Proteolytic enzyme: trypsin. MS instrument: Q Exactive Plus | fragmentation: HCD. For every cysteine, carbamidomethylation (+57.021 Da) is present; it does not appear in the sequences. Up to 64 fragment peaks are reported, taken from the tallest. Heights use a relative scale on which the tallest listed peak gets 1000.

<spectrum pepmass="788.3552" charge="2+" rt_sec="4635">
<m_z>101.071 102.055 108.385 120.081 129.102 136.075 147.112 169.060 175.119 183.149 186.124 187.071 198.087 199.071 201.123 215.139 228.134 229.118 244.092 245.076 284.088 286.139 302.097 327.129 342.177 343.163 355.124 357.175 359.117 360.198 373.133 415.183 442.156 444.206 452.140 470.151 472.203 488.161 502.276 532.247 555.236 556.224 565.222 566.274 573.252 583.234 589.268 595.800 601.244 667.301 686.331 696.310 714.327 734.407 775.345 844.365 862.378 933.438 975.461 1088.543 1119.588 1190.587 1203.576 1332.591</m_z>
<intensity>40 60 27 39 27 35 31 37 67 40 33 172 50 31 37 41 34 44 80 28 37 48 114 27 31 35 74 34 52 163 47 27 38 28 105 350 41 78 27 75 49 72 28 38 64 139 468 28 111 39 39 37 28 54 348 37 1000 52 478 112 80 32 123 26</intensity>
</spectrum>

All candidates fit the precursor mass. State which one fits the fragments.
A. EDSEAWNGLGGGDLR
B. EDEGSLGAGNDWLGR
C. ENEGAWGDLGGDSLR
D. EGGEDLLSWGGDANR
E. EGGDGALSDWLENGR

Answer: D

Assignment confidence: secure
Peak annotations: 175.119 is y1+ +R, 360.198 is y3+ +AN, 532.247 is y5+ +GD, 589.268 is y6+ +G, 775.345 is y7+ +W, 862.378 is y8+ +S, 975.461 is y9+ +L, 1088.543 is y10+ +L, 1203.576 is y11+ +D, 187.071 is b2+ +EG, 244.092 is b3+ +G, 373.133 is b4+ +E, 488.161 is b5+ +D, 601.244 is b6+ +L, 714.327 is b7+ +L, 844.365 is y8-H2O+, 169.060 is b2-H2O+, 355.124 is b4-H2O+, 470.151 is b5-H2O+, 583.234 is b6-H2O+, 102.055 is a1+, 573.252 is a6+, 686.331 is a7+, 201.123 is internal LS, 229.118 is internal DL, 245.076 is internal ED, 284.088 is internal GED-H2O, 302.097 is internal GED, 359.117 is internal GGED, 415.183 is internal GEDL